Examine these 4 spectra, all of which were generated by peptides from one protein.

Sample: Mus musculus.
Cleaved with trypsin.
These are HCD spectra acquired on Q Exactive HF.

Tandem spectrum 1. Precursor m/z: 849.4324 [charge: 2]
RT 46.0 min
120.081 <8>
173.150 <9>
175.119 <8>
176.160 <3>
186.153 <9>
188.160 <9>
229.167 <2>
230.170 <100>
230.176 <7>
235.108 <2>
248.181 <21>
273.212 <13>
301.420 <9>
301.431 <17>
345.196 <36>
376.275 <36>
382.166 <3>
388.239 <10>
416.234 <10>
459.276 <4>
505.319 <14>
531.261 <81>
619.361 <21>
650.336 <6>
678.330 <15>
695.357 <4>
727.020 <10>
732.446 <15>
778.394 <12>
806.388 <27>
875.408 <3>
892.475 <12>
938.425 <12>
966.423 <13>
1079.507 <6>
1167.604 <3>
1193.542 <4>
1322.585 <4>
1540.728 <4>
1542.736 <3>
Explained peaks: y1 +K[+229.1629] at 376.275 | y2 +E at 505.319 | y3 +N at 619.361 | y4 +L at 732.446 | y5 +C[+57.0215] at 892.475 | y7 +FQ at 1167.604 | b1 +[+229.1629]-D at 345.196 | b2 +A at 416.234 | b3 +D at 531.261 | b4 +F at 678.330 | b5 +Q at 806.388 | b6 +C[+57.0215] at 966.423 | b7 +L at 1079.507 | b8 +N at 1193.542 | b9 +E at 1322.585 | a2 at 388.239 | a4 at 650.336 | a5 at 778.394 | a6 at 938.425 | imm F at 120.081 | tag ion at 230.170
Shortlist:
1) [+229.1629]-DADFQC[+57.0215]LNEK[+229.1629] (99%)

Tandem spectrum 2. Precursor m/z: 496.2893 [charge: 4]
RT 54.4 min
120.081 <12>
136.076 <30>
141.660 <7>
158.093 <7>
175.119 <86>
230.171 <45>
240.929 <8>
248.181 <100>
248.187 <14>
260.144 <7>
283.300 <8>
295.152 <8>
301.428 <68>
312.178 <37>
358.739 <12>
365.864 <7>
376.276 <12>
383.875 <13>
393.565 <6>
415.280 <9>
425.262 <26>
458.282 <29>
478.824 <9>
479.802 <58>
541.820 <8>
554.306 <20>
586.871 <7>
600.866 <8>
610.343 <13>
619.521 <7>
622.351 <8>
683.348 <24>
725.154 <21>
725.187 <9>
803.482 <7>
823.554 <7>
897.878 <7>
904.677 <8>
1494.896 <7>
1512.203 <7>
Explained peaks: y1 +R at 175.119 | y2 +H at 312.178 | y3 +L at 425.262 | y4 +E at 554.306 | y5 +E at 683.348 | b2++ +[+229.1629]-K[+229.1629]E at 358.739 | b3++ +L at 415.280 | b4++ +E at 479.802 | b6++ +LE at 600.866 | y1-NH3 at 158.093 | y2-NH3 at 295.152 | tag ion at 230.171
Shortlist:
1) [+229.1629]-K[+229.1629]ELELEVEELHR (99%)

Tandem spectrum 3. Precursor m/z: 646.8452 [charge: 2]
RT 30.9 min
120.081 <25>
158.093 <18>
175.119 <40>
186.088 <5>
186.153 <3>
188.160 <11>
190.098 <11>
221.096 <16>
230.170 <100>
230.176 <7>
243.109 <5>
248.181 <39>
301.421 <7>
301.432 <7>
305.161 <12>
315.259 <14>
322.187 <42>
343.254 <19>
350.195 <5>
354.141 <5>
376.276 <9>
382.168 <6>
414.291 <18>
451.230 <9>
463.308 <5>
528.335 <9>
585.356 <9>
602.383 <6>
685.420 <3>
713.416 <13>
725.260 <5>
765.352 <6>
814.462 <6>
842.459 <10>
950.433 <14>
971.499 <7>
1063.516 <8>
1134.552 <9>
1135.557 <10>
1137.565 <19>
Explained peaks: y1 +R at 175.119 | y2 +F at 322.187 | y3 +E at 451.230 | y6 +GQE at 765.352 | y8 +AN at 950.433 | b1 +[+229.1629]-L at 343.254 | b2 +A at 414.291 | b3 +N at 528.335 | b4 +G at 585.356 | b5 +Q at 713.416 | b6 +E at 842.459 | b7 +E at 971.499 | y1-NH3 at 158.093 | y2-NH3 at 305.161 | a1 at 315.259 | a5 at 685.420 | a6 at 814.462 | AN internal at 186.088 | ANG internal at 243.109 | imm F at 120.081 | tag ion at 230.170
Shortlist:
1) [+229.1629]-LANGQEEFR (99%)

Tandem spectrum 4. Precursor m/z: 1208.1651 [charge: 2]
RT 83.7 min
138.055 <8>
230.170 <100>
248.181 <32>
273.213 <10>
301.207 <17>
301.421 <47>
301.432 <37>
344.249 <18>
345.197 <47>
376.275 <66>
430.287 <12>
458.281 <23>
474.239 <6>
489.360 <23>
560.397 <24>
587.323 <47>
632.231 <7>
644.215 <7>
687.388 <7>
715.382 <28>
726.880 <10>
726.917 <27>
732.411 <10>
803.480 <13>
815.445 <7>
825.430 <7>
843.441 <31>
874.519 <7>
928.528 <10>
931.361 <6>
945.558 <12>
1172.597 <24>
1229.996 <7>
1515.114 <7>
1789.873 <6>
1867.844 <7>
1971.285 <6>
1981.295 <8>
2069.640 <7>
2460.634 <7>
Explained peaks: y1 +K[+229.1629] at 376.275 | y2 +L at 489.360 | y3 +A at 560.397 | y5 +NE at 803.480 | y6 +A at 874.519 | y7 +A at 945.558 | b1 +[+229.1629]-D at 345.197 | b2 +L at 458.281 | b3 +E at 587.323 | b4 +Q at 715.382 | b5 +Q at 843.441 | b8 +LTD at 1172.597 | y7-NH3 at 928.528 | b5-H2O at 825.430 | a2 at 430.287 | a4 at 687.388 | a5 at 815.445 | tag ion at 230.170
Shortlist:
1) [+229.1629]-DLEQQLTDGQIAANEALK[+229.1629] (99%)

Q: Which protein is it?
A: Centriolin (Cntrl, A2AL36).